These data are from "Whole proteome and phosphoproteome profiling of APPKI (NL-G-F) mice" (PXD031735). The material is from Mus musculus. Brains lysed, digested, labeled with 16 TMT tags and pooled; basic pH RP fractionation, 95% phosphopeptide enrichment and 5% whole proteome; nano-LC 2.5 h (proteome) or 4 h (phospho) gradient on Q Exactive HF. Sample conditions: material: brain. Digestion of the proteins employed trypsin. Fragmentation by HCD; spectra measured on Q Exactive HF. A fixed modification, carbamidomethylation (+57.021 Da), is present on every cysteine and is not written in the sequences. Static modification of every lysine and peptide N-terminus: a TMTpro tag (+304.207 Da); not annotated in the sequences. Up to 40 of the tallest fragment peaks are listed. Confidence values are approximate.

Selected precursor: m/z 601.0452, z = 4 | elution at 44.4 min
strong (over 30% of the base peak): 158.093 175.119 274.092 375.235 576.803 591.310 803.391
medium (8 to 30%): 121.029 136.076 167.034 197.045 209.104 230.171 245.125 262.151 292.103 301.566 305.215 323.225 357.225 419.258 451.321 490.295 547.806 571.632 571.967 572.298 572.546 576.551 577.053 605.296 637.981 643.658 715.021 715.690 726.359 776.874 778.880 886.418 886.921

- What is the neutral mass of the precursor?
  2400.152 Da, i.e. (m/z − 1.00728) × 4.

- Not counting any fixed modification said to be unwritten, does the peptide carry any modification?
  Yes, this peptide carries phosphorylation on S4.

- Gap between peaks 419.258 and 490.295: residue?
  The gap comes to 71.037. The residue that fits is alanine (A), residue mass 71.037.

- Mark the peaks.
  175.119 → y1+ +R
262.151 → y2+ +S
375.235 → y3+ +L
591.310 → y5+ +TD
803.391 → y7+ +PD
605.296 → y10++ +SYR
726.359 → y12++ +LE
419.258 → b1+ +N
490.295 → b2+ +A
158.093 → y1-NH3+
245.125 → y2-NH3+
357.225 → y3-H2O+
547.806 → b7-H3PO4++
576.551 → precursor-H3PO4++++
209.104 → int(AH)
136.076 → immonium Y
305.215 → whole tag
576.803 → precursor-H3PO4++++ isotope
577.053 → precursor-H3PO4++++ 2nd isotope

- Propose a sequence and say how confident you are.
  NAHS(ph)RLESYRPDTDLSR
Reliability: 0.99

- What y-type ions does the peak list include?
  y1, y2, y3, y5, y7, y10 and y12.

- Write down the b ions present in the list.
  b1 and b2.